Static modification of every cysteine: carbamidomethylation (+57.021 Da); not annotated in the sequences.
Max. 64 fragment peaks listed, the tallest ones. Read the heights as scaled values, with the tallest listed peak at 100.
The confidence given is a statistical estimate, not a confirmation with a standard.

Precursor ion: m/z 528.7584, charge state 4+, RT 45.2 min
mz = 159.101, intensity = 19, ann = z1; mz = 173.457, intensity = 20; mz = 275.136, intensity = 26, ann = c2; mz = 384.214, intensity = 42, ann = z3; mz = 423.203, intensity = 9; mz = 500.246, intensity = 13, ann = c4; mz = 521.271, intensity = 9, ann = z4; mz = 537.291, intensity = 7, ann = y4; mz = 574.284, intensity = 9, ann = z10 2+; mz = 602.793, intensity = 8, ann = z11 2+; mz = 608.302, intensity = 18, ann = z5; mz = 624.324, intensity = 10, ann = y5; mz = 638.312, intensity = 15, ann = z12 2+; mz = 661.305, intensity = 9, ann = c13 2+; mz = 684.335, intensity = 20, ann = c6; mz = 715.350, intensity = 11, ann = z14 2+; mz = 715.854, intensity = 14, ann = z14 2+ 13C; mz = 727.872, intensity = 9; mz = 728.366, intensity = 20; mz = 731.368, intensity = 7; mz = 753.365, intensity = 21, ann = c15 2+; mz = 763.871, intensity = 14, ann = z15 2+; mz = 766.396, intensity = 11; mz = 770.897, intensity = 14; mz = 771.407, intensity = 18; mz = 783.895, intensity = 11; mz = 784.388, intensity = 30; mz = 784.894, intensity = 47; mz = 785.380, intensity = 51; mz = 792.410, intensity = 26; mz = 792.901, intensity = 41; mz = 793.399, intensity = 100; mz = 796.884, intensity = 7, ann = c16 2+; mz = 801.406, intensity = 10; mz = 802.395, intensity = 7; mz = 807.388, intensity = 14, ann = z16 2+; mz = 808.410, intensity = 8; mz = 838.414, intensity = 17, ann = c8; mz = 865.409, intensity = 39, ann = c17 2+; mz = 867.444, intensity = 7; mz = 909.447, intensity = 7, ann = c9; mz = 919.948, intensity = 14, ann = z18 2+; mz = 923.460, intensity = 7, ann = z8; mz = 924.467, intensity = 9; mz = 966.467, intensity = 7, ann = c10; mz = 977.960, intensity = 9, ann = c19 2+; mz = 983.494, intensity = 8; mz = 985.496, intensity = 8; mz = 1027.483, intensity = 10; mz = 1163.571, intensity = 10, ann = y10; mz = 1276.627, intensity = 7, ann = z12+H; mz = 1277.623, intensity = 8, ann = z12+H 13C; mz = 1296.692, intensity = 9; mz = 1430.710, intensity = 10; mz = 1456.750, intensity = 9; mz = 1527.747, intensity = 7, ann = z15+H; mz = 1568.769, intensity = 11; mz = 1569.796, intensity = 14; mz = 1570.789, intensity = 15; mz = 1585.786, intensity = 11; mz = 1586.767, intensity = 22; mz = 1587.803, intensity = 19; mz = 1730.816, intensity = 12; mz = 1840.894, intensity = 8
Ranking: {"EQQPSPGPAGSHMAISHQPR": "99%"}
Modifications: none
Monoisotopic mass: 2110.9967 Da
Backbone bonds with an ion: 13 of 19
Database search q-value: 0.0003
Measured neutral mass: 2111.004 Da
Order taken from the database: E1-Q2, Q3-P4, G7-P8, S11-H12, A14-I15, Q18-P19

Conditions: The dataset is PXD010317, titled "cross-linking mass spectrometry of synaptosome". Sample origin: Mus musculus. Sample details: run type: fraction series; strain: C57BL/6; material: cerebellum; extract: synaptosome fraction; treatment: DSSO cross-linking; fraction: SCX fraction 19. Digest: trypsin. Fragmentation was carried out by ETD, with LTQ Orbitrap Elite as the instrument.